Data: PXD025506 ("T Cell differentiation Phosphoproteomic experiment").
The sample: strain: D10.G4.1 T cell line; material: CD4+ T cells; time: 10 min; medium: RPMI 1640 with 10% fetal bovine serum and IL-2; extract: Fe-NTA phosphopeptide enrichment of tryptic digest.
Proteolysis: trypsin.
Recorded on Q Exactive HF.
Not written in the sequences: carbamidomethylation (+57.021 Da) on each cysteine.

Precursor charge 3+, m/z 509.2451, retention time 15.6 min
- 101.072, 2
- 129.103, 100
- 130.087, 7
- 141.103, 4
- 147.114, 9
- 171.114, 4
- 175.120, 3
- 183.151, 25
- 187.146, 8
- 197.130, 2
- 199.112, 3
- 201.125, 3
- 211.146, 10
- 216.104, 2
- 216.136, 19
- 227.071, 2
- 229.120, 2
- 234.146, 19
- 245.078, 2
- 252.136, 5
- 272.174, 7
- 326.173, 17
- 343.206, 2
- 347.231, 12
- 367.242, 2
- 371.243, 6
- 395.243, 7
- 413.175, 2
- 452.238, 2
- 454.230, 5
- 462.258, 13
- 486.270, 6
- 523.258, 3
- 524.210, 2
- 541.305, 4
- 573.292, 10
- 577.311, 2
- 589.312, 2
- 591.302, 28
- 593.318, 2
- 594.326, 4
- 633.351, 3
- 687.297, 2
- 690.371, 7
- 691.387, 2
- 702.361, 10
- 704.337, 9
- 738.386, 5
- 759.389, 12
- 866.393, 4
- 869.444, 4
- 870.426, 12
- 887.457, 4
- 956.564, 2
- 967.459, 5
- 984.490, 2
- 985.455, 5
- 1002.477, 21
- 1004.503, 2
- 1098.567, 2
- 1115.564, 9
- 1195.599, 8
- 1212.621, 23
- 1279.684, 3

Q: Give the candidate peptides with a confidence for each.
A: SKPLDQS(ph)VEDLSK (0.99)

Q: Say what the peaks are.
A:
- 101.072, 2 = imm(Q)
- 129.103, 100 = y1-H2O
- 130.087, 7 = y1-NH3
- 141.103, 4 = unknown
- 147.114, 9 = y1
- 171.114, 4 = unknown
- 175.120, 3 = unknown
- 183.151, 25 = int PL-CO
- 187.146, 8 = unknown
- 197.130, 2 = unknown
- 199.112, 3 = unknown
- 201.125, 3 = int LS
- 211.146, 10 = int PL
- 216.104, 2 = unknown
- 216.136, 19 = b2
- 227.071, 2 = unknown
- 229.120, 2 = int LD
- 234.146, 19 = y2
- 245.078, 2 = int ED
- 252.136, 5 = unknown
- 272.174, 7 = unknown
- 326.173, 17 = int PLD
- 343.206, 2 = unknown
- 347.231, 12 = y3
- 367.242, 2 = unknown
- 371.243, 6 = unknown
- 395.243, 7 = unknown
- 413.175, 2 = unknown
- 452.238, 2 = unknown
- 454.230, 5 = int PLDQ
- 462.258, 13 = y4
- 486.270, 6 = unknown
- 523.258, 3 = unknown
- 524.210, 2 = unknown
- 541.305, 4 = b5
- 573.292, 10 = y5-H2O
- 577.311, 2 = unknown
- 589.312, 2 = unknown
- 591.302, 28 = y5
- 593.318, 2 = unknown
- 594.326, 4 = unknown
- 633.351, 3 = unknown
- 687.297, 2 = unknown
- 690.371, 7 = y6
- 691.387, 2 = unknown
- 702.361, 10 = unknown
- 704.337, 9 = unknown
- 738.386, 5 = b7-H3PO4
- 759.389, 12 = y7-H3PO4
- 866.393, 4 = unknown
- 869.444, 4 = unknown
- 870.426, 12 = unknown
- 887.457, 4 = y8-H3PO4
- 956.564, 2 = unknown
- 967.459, 5 = unknown
- 984.490, 2 = unknown
- 985.455, 5 = unknown
- 1002.477, 21 = y9-H3PO4
- 1004.503, 2 = unknown
- 1098.567, 2 = unknown
- 1115.564, 9 = y10-H3PO4
- 1195.599, 8 = unknown
- 1212.621, 23 = y11-H3PO4
- 1279.684, 3 = unknown

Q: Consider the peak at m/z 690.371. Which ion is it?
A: The peak at m/z 690.371 comes from y6, that is, the last 6 residues (VEDLSK), charge 1+.

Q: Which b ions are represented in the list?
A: b2 and b5.

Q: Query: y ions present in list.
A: y1, y2, y3, y4, y5 and y6.

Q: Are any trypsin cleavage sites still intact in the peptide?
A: No site was missed.